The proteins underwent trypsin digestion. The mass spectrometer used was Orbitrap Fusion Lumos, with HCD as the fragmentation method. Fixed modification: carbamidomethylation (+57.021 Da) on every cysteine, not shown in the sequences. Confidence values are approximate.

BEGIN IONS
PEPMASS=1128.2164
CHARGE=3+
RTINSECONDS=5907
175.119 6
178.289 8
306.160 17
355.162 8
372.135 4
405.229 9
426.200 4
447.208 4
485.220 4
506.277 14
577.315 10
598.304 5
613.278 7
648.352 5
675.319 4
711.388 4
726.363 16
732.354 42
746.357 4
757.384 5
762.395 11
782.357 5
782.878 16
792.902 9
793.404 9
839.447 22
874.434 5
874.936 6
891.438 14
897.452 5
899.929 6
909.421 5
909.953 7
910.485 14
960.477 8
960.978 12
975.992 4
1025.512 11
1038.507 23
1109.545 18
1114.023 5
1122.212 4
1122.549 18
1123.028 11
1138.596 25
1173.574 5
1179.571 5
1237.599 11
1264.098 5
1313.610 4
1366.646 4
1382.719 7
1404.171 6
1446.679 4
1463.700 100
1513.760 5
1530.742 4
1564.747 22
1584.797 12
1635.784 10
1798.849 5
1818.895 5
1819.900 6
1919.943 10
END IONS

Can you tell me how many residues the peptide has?
The peptide is 31 residues long.

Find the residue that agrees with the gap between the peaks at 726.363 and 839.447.
Measured gap 113.084 versus residue mass 113.084: a match to leucine or isoleucine (L/I).

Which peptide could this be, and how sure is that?
1) GAPNCLLLADLPFMAYATPEQAFENAATVMR [near certain]

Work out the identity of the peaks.
175.119 is y1 | 306.160 is y2 | 405.229 is y3 | 506.277 is y4 | 577.315 is y5 | 648.352 is y6 | 762.395 is y7 | 891.438 is y8 | 1038.507 is y9 | 1109.545 is y10 | 1237.599 is y11 | 1366.646 is y12 | 1463.700 is y13 | 732.354 is y13++ | 1564.747 is y14 | 782.878 is y14++ | 1635.784 is y15 | 1798.849 is y16 | 899.929 is y16++ | 1123.028 is y20++ | 1179.571 is y21++ | 613.278 is b6 | 726.363 is b7 | 839.447 is b8 | 910.485 is b9 | 1025.512 is b10 | 1138.596 is b11 | 1382.719 is b13 | 1513.760 is b14 | 1584.797 is b15 | 1818.895 is b17 | 1919.943 is b18 | 675.319 is y12-NH3++ | 1446.679 is y13-NH3 | 1114.023 is y20-H2O++ | 1264.098 is y23-NH3++ | 1122.212 is precursor-H2O+++ | 1122.549 is precursor-NH3+++ | 355.162 is internal PEQ | 372.135 is internal PNC | 426.200 is internal PEQA | 447.208 is internal PFMA | 485.220 is internal PNCL | 598.304 is internal PNCLL | 711.388 is internal PNCLLL | 1819.900 is b17 13C

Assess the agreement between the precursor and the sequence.
The theoretical value, m/z 1128.2138, yields a relative error of +2.3 ppm.